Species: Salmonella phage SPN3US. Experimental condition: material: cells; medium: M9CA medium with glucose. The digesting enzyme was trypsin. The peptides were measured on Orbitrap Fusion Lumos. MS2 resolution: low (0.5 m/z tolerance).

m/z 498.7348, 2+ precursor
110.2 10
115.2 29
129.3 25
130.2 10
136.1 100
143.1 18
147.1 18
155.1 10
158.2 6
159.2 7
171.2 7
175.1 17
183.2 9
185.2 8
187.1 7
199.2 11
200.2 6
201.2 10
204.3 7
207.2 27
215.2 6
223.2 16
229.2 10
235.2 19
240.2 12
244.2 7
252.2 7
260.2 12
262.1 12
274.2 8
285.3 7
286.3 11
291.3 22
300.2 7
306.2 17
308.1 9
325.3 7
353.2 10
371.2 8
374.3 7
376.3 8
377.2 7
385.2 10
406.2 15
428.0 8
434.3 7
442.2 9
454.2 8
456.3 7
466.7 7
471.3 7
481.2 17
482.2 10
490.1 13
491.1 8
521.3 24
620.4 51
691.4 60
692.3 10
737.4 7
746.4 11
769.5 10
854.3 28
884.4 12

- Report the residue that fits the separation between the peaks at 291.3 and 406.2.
  The difference is 114.9, which corresponds to aspartate (D), residue mass 115.0.

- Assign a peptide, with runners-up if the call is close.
  AAYAVDDSGK
Reliability: 99%
Other possibilities: none

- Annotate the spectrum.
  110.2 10 n/a
115.2 29 a2
129.3 25 n/a
130.2 10 n/a
136.1 100 Y immonium
143.1 18 b2
147.1 18 y1
155.1 10 n/a
158.2 6 n/a
159.2 7 n/a
171.2 7 n/a
175.1 17 n/a
183.2 9 n/a
185.2 8 n/a
187.1 7 y2-NH3
199.2 11 n/a
200.2 6 n/a
201.2 10 n/a
204.3 7 y2
207.2 27 n/a
215.2 6 n/a
223.2 16 n/a
229.2 10 n/a
235.2 19 n/a
240.2 12 n/a
244.2 7 n/a
252.2 7 n/a
260.2 12 n/a
262.1 12 n/a
274.2 8 y3-NH3
285.3 7 n/a
286.3 11 n/a
291.3 22 y3
300.2 7 n/a
306.2 17 b3
308.1 9 n/a
325.3 7 n/a
353.2 10 n/a
371.2 8 n/a
374.3 7 n/a
376.3 8 n/a
377.2 7 b4
385.2 10 n/a
406.2 15 y4
428.0 8 y8++
434.3 7 n/a
442.2 9 n/a
454.2 8 n/a
456.3 7 n/a
466.7 7 n/a
471.3 7 n/a
481.2 17 n/a
482.2 10 n/a
490.1 13 n/a
491.1 8 n/a
521.3 24 y5
620.4 51 y6
691.4 60 y7
692.3 10 y7 iso1
737.4 7 n/a
746.4 11 n/a
769.5 10 n/a
854.3 28 y8
884.4 12 n/a

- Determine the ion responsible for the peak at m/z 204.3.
  m/z: 204.3 | Ion: y2 | Description: the last 2 residues (GK), charge 1+

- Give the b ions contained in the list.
  b2, b3 and b4.

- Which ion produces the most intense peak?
  mz=136.1; ion=Y immonium; description=the immonium ion of tyrosine

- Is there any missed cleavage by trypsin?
  Count: 0.